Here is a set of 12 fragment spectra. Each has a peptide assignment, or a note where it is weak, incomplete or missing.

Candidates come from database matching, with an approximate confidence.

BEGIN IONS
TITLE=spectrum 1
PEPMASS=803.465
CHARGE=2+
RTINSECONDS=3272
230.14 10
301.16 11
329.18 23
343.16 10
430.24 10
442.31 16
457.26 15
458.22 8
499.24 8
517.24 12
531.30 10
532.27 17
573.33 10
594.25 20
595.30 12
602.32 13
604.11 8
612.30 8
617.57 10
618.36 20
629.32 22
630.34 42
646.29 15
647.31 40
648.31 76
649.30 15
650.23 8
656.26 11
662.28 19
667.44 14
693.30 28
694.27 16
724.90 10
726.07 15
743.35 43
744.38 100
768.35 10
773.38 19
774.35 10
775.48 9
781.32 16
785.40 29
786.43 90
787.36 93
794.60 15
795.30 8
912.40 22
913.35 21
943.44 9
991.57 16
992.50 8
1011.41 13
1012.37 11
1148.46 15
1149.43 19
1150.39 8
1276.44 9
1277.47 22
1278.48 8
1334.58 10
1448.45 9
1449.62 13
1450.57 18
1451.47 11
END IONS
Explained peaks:
- 499.24: y4
- 662.28: y5
- 912.40: y7
- 1011.41: y8
- 1148.46: y9
- 329.18: b1
- 457.26: b2
- 594.25: b3
- 693.30: b4
- 943.44: b6
- 667.44: b9 2+
- 301.16: a1
- 694.27: b4 13C
Peptide: (tmt)-VQHVIHYQVPR picked at isotope +1, confident
Calculated mass: 1603.9150 Da; Matched intensity: 17%; Observed mass: 1604.915 Da (M+1 peak)

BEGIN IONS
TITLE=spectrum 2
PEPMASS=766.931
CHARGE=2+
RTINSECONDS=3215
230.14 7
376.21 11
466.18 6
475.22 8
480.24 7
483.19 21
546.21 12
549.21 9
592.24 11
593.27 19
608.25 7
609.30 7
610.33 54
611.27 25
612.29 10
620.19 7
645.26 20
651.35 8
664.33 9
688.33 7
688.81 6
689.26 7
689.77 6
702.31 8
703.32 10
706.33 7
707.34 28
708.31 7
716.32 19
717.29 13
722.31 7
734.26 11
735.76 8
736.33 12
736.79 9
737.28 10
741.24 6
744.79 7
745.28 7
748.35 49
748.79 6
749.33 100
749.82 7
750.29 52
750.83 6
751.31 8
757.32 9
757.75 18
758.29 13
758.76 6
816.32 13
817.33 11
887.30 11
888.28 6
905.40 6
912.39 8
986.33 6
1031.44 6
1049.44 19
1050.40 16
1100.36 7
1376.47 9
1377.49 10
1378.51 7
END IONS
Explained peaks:
- 483.19: y4
- 620.19: y5
- 816.32: y7
- 887.30: y8
- 986.33: y9
- 475.22: b3
- 546.21: b4
- 645.26: b5
- 716.32: b6
- 912.39: b8
- 1049.44: b9
- 466.18: y4-NH3
- 702.31: y6-NH3
- 592.24: y12-H2O 2+
- 1031.44: b9-H2O
- 688.33: a6
- 757.32: parent-H2O 2+
- 758.29: parent-NH3 2+
- 888.28: y8 13C
- 1050.40: b9 13C
Peptide: (tmt)-TGSAVAPVHPPNR picked at isotope +1, confident
Calculated mass: 1530.8470 Da; Matched intensity: 26%; Observed mass: 1531.847 Da (M+1 peak)

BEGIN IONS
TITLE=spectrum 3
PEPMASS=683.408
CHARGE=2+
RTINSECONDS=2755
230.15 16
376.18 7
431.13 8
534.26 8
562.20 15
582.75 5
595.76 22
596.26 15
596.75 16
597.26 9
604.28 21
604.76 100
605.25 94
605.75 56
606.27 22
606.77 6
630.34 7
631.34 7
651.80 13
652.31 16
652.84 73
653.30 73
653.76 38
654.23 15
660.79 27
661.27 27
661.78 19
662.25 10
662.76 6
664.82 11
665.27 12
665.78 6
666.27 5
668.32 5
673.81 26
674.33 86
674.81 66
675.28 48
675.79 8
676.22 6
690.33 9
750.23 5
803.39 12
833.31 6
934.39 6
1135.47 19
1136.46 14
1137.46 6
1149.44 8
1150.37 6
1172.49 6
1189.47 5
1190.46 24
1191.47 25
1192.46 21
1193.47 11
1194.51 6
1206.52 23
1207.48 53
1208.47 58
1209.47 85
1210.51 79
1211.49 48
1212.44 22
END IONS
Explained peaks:
- 690.33: y4
- 803.39: y5
- 934.39: y6
- 431.13: b3
- 562.20: b4
- 833.31: b7
- 1190.46: b8
- 1172.49: b8-H2O
- 534.26: a4
- 674.33: parent-H2O 2+
- 674.81: parent-NH3 2+
Peptide: (tmt)-GGSMLGTK(tmt)R picked at isotope +1, leaning
Observed mass: 1364.801 Da (M+1 peak)

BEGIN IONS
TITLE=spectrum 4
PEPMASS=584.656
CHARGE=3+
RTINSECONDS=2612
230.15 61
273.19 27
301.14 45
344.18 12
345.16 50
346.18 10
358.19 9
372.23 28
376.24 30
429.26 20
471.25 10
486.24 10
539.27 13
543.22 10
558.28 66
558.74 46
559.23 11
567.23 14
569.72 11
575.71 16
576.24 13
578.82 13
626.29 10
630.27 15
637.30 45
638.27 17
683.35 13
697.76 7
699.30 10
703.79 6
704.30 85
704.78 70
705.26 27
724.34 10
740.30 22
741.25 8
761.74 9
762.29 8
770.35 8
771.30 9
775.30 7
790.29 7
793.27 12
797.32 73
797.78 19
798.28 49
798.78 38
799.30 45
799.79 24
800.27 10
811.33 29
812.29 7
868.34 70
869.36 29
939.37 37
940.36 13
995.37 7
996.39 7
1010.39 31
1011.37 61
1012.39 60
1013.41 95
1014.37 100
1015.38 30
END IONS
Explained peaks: none made
Peptide: not identified
Observed mass: 1750.946 Da

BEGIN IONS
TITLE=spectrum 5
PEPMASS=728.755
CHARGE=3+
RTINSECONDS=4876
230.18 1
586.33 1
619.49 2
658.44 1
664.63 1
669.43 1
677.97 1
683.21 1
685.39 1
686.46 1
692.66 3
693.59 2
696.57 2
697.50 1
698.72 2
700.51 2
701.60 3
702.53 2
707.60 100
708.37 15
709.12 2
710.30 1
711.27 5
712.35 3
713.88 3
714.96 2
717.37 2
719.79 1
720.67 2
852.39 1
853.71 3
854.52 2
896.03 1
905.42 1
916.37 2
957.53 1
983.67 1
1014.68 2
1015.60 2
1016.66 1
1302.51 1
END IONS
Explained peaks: none made
Peptide: (tmt)-M(ox)TPGNLGIVFGPTLLRPR, tentative
Observed mass: 2183.243 Da

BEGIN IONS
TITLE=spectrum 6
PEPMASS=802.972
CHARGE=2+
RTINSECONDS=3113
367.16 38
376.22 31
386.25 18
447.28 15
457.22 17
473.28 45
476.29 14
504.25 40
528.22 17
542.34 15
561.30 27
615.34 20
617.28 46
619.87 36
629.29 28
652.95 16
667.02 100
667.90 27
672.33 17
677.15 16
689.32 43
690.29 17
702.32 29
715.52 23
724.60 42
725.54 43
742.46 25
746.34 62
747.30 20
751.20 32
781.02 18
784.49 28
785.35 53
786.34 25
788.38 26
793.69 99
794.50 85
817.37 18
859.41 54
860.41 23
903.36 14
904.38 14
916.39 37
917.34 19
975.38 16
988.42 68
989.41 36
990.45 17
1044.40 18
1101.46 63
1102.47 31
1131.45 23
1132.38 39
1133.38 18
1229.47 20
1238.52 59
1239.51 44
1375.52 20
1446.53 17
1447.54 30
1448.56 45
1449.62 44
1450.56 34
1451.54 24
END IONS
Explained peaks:
- 376.22: y1
- 447.28: y2
- 561.30: y3
- 689.32: y4
- 788.38: y5
- 859.41: y6
- 988.42: y7
- 1101.46: y8
- 1238.52: y9
- 619.87: y9 2+
- 367.16: b1
- 504.25: b2
- 617.28: b3
- 746.34: b4
- 817.37: b5
- 916.39: b6
- 1044.40: b7
- 1229.47: b9
- 615.34: b9 2+
- 672.33: y4-NH3
- 542.34: y8-H2O 2+
- 476.29: a2
- 793.69: parent-H2O 2+
- 690.29: y4 13C
- 747.30: b4 13C
- 860.41: y6 13C
- 917.34: b6 13C
- 989.41: y7 13C
- 1102.47: y8 13C
- 1239.51: y9 13C
Peptide: (tmt)-HHLEAVQNAK(tmt), fairly confident
Calculated mass: 1603.9200 Da; Matched intensity: 50%; Observed mass: 1603.929 Da

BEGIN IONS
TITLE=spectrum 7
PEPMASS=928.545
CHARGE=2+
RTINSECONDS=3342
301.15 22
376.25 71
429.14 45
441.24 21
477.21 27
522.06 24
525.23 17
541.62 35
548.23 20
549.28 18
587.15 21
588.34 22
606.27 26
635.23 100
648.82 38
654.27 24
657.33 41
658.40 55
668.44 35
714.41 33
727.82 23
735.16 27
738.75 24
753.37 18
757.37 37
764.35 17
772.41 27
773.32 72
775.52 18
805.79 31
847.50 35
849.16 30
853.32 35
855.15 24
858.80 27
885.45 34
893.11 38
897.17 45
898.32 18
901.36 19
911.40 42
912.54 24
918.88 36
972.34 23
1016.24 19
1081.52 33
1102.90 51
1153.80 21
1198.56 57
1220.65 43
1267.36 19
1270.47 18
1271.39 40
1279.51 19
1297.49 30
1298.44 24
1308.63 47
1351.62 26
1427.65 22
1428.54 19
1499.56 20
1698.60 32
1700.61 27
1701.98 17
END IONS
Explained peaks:
- 376.25: y1
- 477.21: y2
- 548.23: y3
- 635.23: y4
- 772.41: y5
- 1198.56: y9
- 1427.65: y12
- 714.41: y12 2+
- 764.35: y13 2+
- 657.33: b5
- 1220.65: b10
- 654.27: b11 2+
- 301.15: a1
- 918.88: parent-H2O 2+
- 1428.54: y12 13C
Peptide: (tmt)-VVSAAVQAQHSATK(tmt) picked at isotope +1, confident
Calculated mass: 1854.0729 Da; Matched intensity: 28%; Observed mass: 1855.075 Da (M+1 peak)

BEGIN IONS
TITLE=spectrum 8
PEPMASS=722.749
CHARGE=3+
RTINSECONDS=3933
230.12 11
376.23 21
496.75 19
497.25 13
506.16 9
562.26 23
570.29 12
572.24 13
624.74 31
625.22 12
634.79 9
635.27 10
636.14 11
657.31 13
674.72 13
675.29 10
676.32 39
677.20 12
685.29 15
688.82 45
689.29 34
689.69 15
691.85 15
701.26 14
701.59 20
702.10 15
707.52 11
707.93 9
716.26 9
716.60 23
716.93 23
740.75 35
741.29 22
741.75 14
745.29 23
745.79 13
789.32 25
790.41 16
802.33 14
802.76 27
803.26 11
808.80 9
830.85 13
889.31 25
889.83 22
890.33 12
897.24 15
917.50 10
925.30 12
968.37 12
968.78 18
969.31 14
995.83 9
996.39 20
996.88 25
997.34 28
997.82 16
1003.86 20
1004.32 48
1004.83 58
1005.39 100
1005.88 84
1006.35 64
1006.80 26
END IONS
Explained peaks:
- 376.23: y1
- 562.26: y2
- 676.32: y3
- 789.32: y4
- 917.50: y5
- 506.16: b2
- 496.75: b4 2+
- 624.74: b6 2+
- 688.82: b7 2+
- 745.29: b8 2+
- 802.33: b9 2+
- 716.60: parent-H2O 3+
- 677.20: y3 13C
- 790.41: y4 13C
Peptide: (tmt)-FEK(tmt)EQQQLNWK(tmt) picked at isotope +1, confident
Calculated mass: 2164.2249 Da; Matched intensity: 22%; Observed mass: 2165.225 Da (M+1 peak)

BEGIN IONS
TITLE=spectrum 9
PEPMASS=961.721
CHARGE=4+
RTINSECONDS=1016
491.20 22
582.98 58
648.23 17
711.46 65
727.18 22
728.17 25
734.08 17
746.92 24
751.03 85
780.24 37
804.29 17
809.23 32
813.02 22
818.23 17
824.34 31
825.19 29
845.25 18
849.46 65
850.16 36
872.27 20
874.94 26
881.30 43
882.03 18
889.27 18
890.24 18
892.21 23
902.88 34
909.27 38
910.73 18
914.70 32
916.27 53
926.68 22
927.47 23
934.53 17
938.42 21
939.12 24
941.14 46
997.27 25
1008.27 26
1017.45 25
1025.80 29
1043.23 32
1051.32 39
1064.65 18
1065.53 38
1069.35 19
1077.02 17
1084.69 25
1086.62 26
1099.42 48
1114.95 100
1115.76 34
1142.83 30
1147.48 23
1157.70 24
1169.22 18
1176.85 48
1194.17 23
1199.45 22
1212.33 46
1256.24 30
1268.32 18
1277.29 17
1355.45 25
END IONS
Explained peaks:
- 491.20: y2
- 1142.83: b10
Peptide: (tmt)-MAAAAVQGGRSGGSGGC(cam)SGAGGASNC(cam)GTGSGRSGLLDK(tmt) picked at isotope +2, tentative
Observed mass: 3842.855 Da (M+2 peak)

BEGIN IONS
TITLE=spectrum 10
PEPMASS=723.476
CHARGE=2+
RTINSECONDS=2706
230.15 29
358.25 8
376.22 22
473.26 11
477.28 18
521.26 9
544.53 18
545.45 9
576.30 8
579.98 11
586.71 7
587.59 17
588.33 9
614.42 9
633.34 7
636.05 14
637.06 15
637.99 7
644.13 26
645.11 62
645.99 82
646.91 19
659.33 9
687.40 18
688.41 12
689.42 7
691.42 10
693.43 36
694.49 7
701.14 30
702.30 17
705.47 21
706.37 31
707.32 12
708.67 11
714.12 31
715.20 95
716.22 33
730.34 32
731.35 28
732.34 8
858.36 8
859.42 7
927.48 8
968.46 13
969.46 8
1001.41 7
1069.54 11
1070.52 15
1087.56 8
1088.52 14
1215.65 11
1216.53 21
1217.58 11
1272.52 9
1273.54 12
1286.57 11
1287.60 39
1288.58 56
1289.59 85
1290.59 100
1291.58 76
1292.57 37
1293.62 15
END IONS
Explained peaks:
- 376.22: y1
- 477.28: y2
- 576.30: y3
- 633.34: y4
- 730.34: y5
- 1087.56: y6
- 544.53: y6 2+
- 579.98: y7 2+
- 715.20: b3
- 968.46: b6
- 1069.54: b7
- 687.40: a3
- 714.12: parent-H2O 2+
- 716.22: b3 13C
- 969.46: b6 13C
Peptide: (tmt)-GAK(tmt)PGVTK(tmt) picked at isotope +1, confident
Calculated mass: 1443.9382 Da; Matched intensity: 23%; Observed mass: 1444.937 Da (M+1 peak)

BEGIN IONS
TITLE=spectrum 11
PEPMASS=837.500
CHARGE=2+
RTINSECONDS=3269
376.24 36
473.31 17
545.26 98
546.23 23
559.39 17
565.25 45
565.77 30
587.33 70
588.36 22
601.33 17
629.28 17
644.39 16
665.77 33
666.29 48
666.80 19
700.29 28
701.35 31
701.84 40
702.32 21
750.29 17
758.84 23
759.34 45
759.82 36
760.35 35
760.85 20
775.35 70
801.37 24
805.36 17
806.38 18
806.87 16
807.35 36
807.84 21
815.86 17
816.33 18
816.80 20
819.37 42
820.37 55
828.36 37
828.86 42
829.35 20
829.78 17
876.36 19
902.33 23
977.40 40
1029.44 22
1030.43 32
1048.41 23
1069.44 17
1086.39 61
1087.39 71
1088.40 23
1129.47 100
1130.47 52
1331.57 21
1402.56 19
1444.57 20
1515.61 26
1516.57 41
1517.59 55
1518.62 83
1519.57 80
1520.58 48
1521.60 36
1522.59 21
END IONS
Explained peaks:
- 1029.44: y9
- 1086.39: y10
- 587.33: b1
- 644.39: b2
- 700.29: y6-NH3
- 559.39: a1
- 1069.44: b6 or y10-NH3
- 828.36: parent-H2O 2+
- 588.36: b1 13C
Peptide: (tmt)-K(tmt)GPQSLFNAPR picked at isotope +1, leaning; alternatively (tmt)-K(tmt)GPQSLFN(deam)APR, doubtful
Deamidation and a 13C precursor both add about 1 Da.
Observed mass: 1672.985 Da (M+1 peak)

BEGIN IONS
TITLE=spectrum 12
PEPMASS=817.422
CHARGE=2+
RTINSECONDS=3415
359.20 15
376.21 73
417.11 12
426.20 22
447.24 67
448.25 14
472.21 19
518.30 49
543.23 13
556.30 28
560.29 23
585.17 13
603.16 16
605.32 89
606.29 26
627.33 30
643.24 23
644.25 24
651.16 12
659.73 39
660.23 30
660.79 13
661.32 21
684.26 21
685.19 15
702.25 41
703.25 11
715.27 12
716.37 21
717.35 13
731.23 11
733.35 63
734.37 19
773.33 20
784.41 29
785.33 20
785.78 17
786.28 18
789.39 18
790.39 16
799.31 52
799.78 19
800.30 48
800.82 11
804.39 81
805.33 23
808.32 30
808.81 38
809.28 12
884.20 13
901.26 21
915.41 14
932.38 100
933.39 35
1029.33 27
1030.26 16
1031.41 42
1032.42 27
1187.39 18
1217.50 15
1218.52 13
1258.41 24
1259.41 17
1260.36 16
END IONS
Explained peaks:
- 376.21: y1
- 447.24: y2
- 518.30: y3
- 605.32: y4
- 733.35: y5
- 804.39: y6
- 932.38: y7
- 1031.41: y8
- 1217.50: y10
- 659.73: y11 2+
- 417.11: b3
- 603.16: b5
- 702.25: b6
- 901.26: b8
- 1029.33: b9
- 1187.39: b11
- 1258.41: b12
- 359.20: y1-NH3
- 716.37: y5-NH3
- 915.41: y7-NH3
- 585.17: b5-H2O
- 684.26: b6-H2O
- 884.20: b8-NH3
- 808.81: parent-H2O 2+
- 448.25: y2 13C
- 606.29: y4 13C
- 703.25: b6 13C
- 734.37: y5 13C
- 805.33: y6 13C
- 933.39: y7 13C
- 1030.26: b9 13C
- 1032.42: y8 13C
- 1218.52: y10 13C
- 1259.41: b12 13C
Peptide: WETGEVQAQSAAK(tmt), confident
Calculated mass: 1632.8310 Da; Matched intensity: 64%; Observed mass: 1632.829 Da

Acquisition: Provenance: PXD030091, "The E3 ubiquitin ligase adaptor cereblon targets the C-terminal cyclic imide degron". Species listed for the study: Homo sapiens and Bos taurus. Experimental condition: strain: MM.1S; material: cells. Enzymatic digestion was performed using trypsin. Acquisition: CID on Orbitrap Fusion Lumos. Fragment masses are of low resolution, good to about 0.5 m/z.